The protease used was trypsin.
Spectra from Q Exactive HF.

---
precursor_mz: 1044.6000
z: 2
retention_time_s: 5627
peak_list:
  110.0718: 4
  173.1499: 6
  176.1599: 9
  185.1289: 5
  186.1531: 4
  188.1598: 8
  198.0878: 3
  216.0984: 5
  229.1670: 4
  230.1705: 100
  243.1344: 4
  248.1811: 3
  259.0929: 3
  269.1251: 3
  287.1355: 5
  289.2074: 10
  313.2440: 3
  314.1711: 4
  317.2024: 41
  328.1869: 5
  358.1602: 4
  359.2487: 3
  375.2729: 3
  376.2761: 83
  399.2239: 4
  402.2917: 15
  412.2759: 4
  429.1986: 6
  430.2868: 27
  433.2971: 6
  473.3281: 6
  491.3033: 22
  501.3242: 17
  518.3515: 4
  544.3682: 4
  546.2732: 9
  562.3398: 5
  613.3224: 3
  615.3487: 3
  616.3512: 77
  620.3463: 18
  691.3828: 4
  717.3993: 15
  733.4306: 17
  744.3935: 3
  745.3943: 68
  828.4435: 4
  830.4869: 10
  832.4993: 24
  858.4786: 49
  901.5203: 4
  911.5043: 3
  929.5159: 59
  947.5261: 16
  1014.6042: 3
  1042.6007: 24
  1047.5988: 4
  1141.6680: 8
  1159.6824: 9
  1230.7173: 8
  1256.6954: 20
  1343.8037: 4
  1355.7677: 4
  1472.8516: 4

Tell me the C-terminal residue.
The residue is lysine (K).

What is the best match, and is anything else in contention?
(tmt)-SLADELALVDVLEDK(tmt) (99%)

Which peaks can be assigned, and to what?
{"230.1705": "intact tag", "376.2761": "y1", "616.3512": "b4", "745.3943": "b5", "929.5159": "b7", "858.4786": "b6", "317.2024": "b1", "430.2868": "b2", "832.4993": "y5", "1042.6007": "b8", "491.3033": "y2", "1256.6954": "b10", "620.3463": "y3", "501.3242": "b3", "733.4306": "y4", "947.5261": "y6", "717.3993": "a5", "402.2917": "a2", "289.2074": "a1", "830.4869": "a6", "1159.6824": "y8", "1141.6680": "b9", "1230.7173": "y9", "429.1986": "int. LADE", "473.3281": "a3", "185.1289": "int. LA", "328.1869": "int. LVD", "243.1344": "int. EL", "314.1711": "int. ELA", "1472.8516": "y11", "412.2759": "b2-H2O", "901.5203": "a7", "1355.7677": "b11", "399.2239": "int. ALVD", "358.1602": "int. DEL", "1343.8037": "y10", "359.2487": "y1-NH3", "1014.6042": "a8", "911.5043": "b7-H2O"}

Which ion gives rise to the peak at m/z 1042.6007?
m/z: 1042.6007 | Ion: b8 | Description: the first 8 residues (SLADELAL), charge 1+

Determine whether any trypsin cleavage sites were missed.
Zero missed sites.

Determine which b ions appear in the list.
b1, b2, b3, b4, b5, b6, b7, b8, b9, b10 and b11.

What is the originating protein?
L-lactate dehydrogenase B chain (Ldhb, P16125), residues 44 to 58.